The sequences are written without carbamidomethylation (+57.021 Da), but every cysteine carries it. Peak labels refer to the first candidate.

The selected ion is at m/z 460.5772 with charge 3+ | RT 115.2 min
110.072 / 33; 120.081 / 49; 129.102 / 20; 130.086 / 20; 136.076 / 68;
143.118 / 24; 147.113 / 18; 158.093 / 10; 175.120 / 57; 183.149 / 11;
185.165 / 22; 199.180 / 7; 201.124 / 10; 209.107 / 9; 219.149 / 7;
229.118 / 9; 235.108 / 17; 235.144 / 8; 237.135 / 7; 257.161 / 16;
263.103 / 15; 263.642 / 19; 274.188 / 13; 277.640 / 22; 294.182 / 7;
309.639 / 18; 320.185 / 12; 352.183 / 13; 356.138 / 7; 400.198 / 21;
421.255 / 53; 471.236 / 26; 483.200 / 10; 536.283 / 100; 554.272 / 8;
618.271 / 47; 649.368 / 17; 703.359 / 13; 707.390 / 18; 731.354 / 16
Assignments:
  175.12 y_1+ +R
  274.19 y_2+ +V
  421.26 y_3+ +F
  536.28 y_4+ +D
  649.37 y_5+ +L
  400.20 b_3+ +YVH
  471.24 b_4+ +A
  618.27 b_5+ +M[+15.9949]
  309.64 b_5++
  731.35 b_6+ +L
  158.09 y_1-NH3+
  257.16 y_2-NH3+
  554.27 b_5-CH4SO+
  235.14 a_2+
  703.36 a_6+
  201.12 internal-LD-CO
  229.12 internal-LD
  235.11 internal-DF-CO
  237.14 internal-VH
  263.10 internal-DF
  356.14 internal-HAM[+15.9949]
  110.07 H immonium
  120.08 F immonium
  136.08 Y immonium
Putative peptide: YVHAM[+15.9949]LLDFVR 0.99
PTMs: oxidation on M5; Formula: C64H98N16O16S; Theoretical neutral mass: 1378.7067 Da; Error: +2.2 ppm; Intensity explained: 73%; Source protein: B box-type domain-containing protein (nhl-2, Q19818); Location: 148-158; Species: Caenorhabditis elegans; Order not fixed by the main ion series: Y1-H3

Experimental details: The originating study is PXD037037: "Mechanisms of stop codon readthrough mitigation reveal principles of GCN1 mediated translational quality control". Organisms in this study: Caenorhabditis elegans and Homo sapiens. Worm lysates were used for GFP-Trap or UV-crosslinked biotinylated-probe mRNA pull-down. Bound proteins were digested on-bead with the iST kit (trypsin) and measured label-free on a Q Exactive HF. Proteolytic enzyme: trypsin. The fragmentation method was HCD, and the measurements were made on Q Exactive HF.